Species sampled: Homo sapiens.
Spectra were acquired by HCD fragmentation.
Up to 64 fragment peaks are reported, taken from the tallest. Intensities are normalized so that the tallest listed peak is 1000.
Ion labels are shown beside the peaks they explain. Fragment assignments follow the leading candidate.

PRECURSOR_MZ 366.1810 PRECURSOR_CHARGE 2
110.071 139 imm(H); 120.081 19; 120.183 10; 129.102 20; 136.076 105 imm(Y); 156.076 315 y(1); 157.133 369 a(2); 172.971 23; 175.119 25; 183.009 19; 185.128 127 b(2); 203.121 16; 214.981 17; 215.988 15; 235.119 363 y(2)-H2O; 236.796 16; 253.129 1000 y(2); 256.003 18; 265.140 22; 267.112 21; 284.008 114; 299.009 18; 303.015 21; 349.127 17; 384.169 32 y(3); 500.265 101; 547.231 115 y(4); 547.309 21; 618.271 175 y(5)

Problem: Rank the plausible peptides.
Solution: LAYMPH
Estimated probability: 0.98
Other candidates: none